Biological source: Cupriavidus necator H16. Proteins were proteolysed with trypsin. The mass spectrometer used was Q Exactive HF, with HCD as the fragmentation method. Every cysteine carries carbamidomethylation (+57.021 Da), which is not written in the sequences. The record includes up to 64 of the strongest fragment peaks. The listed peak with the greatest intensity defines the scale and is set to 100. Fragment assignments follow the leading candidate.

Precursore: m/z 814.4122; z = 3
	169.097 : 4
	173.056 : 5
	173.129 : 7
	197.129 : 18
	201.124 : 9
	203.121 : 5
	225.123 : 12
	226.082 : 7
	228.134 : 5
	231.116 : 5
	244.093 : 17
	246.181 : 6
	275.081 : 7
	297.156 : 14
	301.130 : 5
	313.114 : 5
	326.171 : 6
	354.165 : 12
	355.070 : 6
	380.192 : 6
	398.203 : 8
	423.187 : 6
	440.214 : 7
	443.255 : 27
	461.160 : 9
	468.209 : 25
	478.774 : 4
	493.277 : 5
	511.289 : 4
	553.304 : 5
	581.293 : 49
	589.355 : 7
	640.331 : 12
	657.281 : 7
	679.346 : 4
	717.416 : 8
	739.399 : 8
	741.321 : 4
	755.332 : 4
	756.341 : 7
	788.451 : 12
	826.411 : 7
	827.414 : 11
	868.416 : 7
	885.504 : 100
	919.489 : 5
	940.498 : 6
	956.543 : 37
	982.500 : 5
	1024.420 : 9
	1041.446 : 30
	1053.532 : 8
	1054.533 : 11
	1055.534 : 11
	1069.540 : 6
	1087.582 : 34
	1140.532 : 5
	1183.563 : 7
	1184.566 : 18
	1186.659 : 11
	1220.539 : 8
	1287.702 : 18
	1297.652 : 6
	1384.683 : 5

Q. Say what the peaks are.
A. 246.181 = y2; 589.355 = y5; 717.416 = y6; 788.451 = y7; 885.504 = y8; 443.255 = y8(2+); 956.543 = y9; 478.774 = y9(2+); 1087.582 = y10; 1186.659 = y11; 1287.702 = y12; 225.123 = b2; 354.165 = b3; 468.209 = b4; 581.293 = b5; 741.321 = b6; 1041.446 = b8; 1024.420 = b8-NH3; 197.129 = a2; 326.171 = a3; 440.214 = a4; 169.097 = int. AP; 173.129 = int. TV-CO; 201.124 = int. TV; 203.121 = int. VM-CO; 226.082 = int. EN-H2O; 228.134 = int. NL; 231.116 = int. VM; 244.093 = int. EN; 275.081 = int. CN; 297.156 = int. PAQ; 301.130 = int. NW; 398.203 = int. PAQT; 461.160 = int. CNW; 511.289 = int. PAQTI; 640.331 = int. PAQTIE

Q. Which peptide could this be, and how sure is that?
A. (-17.03)-QLENLCNWLTVMAPAQTIEVK
Estimated probability: 0.99
Also possible: none

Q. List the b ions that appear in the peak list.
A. b2, b3, b4, b5, b6 and b8.

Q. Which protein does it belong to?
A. DNA-binding transcriptional regulator NtrC (ntrC, Q0K993), residues 355 to 375.